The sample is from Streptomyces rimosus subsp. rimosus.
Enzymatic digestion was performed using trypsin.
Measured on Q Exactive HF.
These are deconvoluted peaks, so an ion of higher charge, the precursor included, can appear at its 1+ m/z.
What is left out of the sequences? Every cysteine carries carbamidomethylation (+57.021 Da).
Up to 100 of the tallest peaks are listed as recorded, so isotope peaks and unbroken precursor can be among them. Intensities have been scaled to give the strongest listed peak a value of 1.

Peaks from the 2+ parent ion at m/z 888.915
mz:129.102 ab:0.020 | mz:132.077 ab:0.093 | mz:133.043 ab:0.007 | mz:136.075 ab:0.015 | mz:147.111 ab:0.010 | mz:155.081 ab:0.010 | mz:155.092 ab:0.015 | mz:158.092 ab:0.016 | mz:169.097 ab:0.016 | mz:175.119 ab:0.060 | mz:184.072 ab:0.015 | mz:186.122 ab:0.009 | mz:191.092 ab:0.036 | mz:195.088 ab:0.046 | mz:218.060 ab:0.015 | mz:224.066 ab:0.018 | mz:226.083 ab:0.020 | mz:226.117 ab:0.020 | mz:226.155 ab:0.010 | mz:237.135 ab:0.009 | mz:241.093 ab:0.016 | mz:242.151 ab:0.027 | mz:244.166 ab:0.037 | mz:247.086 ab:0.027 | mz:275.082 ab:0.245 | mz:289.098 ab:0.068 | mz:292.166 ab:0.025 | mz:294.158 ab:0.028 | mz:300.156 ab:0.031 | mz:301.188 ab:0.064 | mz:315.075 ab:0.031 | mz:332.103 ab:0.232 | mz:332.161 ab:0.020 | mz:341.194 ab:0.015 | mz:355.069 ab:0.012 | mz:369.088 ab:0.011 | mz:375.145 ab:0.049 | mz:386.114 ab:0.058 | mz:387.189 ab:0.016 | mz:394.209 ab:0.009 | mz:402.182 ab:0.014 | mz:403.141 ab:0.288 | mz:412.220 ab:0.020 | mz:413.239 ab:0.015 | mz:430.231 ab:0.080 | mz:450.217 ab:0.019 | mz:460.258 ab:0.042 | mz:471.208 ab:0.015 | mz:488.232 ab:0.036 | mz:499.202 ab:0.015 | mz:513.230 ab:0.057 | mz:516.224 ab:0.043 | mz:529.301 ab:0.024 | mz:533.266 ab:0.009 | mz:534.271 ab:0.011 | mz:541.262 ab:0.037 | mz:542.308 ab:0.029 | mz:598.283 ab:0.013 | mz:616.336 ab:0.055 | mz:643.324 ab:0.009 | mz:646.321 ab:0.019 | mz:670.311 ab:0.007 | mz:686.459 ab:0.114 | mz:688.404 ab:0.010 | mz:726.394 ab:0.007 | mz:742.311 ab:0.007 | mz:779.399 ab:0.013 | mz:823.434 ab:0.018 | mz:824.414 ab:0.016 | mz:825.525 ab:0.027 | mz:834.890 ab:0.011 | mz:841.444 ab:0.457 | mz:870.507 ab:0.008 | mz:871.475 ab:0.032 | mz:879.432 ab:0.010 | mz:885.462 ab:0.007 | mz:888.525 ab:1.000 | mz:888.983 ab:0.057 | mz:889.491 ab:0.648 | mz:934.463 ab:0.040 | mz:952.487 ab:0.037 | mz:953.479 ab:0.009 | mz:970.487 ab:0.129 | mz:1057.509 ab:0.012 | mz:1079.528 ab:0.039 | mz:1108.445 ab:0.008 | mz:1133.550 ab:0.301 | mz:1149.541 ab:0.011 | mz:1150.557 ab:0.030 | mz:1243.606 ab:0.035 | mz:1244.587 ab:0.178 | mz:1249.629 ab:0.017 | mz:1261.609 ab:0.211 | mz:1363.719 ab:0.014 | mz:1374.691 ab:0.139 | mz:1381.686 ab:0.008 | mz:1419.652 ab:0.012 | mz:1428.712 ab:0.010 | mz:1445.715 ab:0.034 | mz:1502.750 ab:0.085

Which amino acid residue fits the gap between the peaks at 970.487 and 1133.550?
The match is tyrosine (Y): gap 163.063, residue mass 163.063.

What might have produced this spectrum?
NCGAIQYEPQSVEGPK - 99%

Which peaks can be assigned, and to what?
- 129.102: y1-H2O
- 133.043: immonium C(cam)
- 136.075: immonium Y
- 147.111: y1
- 155.081: GP internal
- 218.060: CG internal
- 226.117: PQ internal
- 226.155: y2-H2O
- 242.151: IQ internal
- 244.166: y2
- 247.086: a2
- 275.082: b2
- 289.098: CGA internal
- 301.188: y3
- 315.075: b3-NH3
- 332.103: b3
- 375.145: a4
- 386.114: b4-NH3
- 402.182: CGAI internal
- 403.141: b4
- 412.220: y4-H2O
- 430.231: y4
- 488.232: a5
- 499.202: b5-NH3
- 516.224: b5
- 529.301: y5
- 541.262: PQSVE internal
- 598.283: PQSVEG internal
- 616.336: y6
- 823.434: y8-H2O
- 824.414: y8-NH3
- 841.444: y8
- 970.487: y9
- 1133.550: y10
- 1243.606: y11-H2O
- 1244.587: y11-NH3
- 1261.609: y11
- 1374.691: y12
- 1428.712: y13-NH3
- 1502.750: y14

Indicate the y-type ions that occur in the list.
y1, y2, y3, y4, y5, y6, y8, y9, y10, y11, y12 and y14.

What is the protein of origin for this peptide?
GlcNAc-binding protein A (gbpA3, A0ABY3Z5L1), residues 48 to 63.

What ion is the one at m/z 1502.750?
The ion observed at m/z 1502.750 is y14. It represents the last 14 residues (GAIQYEPQSVEGPK), charge 1+.